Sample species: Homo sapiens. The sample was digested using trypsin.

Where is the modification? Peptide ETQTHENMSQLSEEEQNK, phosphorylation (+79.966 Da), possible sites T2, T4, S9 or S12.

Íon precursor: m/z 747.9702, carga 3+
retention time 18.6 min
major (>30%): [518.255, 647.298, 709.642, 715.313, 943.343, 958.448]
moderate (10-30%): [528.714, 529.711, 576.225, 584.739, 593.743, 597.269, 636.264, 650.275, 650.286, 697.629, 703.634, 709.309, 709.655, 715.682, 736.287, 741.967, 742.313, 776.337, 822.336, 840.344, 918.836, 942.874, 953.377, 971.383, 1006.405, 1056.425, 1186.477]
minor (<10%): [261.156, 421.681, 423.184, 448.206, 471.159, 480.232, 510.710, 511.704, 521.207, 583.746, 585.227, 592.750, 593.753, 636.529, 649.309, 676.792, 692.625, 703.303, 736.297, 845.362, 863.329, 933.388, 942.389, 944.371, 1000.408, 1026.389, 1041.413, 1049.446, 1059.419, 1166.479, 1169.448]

S12 carries the modification: ETQTHENMSQLS[+79.9663]EEEQNK. Evidence: y(8)++ at 528.714, y(7)+ at 943.343 and y(8)+ at 1056.425. Fits S12. Does not fit S9. ion(s): y(8)++ at 528.714, y(7)+ at 943.343 and y(8)+ at 1056.425 | fits: S12 | does not fit: T4. Placement on S12 fits y(8)++ at 528.714, y(7)+ at 943.343 and y(8)+ at 1056.425; placement on T2 does not.

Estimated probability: 99%
Peaks accounted for: y(2)+ 261.156, y(7)-H3PO4++ 423.184, y(4)+ 518.255, b(9)-NH3++ 521.207, y(8)++ 528.714, b(9)++ 529.711, y(9)-H2O++ 583.746, b(10)-H2O++ 584.739, b(10)-NH3++ 585.227, y(9)++ 592.750, b(10)++ 593.743, b(5)+ 597.269, y(10)++ 636.264, y(5)+ 647.298, b(11)++ 650.286, prec-H3PO4+++ 715.313, prec-H2O+++ 741.967, y(6)+ 776.337, b(7)-H2O+ 822.336, b(7)+ 840.344, y(7)-H3PO4+ 845.362, b(15)-NH3++ 918.836, y(15)-H2O++ 933.388, y(15)++ 942.389, y(7)+ 943.343, b(8)-H2O+ 953.377, y(8)-H3PO4+ 958.448, b(8)+ 971.383, y(16)++ 1006.405, b(9)-NH3+ 1041.413, y(8)+ 1056.425, y(9)-H2O+ 1166.479, b(10)-NH3+ 1169.448, b(10)+ 1186.477